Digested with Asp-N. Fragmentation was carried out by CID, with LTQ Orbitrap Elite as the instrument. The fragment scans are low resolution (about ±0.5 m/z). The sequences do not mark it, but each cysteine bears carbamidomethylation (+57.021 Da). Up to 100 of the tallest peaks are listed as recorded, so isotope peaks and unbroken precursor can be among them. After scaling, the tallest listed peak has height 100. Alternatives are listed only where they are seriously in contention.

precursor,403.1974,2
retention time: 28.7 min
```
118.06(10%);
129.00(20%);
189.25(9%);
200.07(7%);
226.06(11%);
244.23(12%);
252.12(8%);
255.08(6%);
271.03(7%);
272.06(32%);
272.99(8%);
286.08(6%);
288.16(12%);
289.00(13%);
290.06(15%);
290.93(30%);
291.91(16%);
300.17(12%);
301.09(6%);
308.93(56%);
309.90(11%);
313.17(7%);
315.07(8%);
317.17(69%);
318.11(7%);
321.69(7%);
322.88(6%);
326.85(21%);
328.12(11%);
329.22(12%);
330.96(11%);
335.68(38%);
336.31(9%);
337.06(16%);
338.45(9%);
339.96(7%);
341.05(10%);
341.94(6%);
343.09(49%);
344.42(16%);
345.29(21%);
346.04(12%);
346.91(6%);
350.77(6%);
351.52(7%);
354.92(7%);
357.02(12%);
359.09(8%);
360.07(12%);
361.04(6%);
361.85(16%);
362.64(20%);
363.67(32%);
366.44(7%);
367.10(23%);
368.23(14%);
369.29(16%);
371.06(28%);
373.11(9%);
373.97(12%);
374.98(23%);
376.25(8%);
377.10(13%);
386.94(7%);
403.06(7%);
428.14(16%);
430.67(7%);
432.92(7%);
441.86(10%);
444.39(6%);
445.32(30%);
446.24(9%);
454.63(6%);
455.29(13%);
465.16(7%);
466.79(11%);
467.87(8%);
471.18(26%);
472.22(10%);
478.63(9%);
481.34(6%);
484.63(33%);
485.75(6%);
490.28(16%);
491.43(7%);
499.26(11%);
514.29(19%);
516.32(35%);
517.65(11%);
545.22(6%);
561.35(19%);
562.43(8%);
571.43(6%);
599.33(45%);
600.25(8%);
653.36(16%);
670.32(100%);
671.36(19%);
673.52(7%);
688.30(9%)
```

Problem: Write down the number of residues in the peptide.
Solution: A total of 7 residues.

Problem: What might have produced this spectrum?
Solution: ECAQKAV
Match probability: 99%
Not ruled out: none in contention

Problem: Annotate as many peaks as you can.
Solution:
670.32 b6-18
317.17 y3
343.09 b3-18
599.33 b5-18
516.32 y5
272.06 b2-18
445.32 y4
471.18 b4-18
671.36 b6-18+i
290.06 b2
472.22 b4-18+i
118.06 y1
189.25 y2
446.24 y4+i
688.30 b6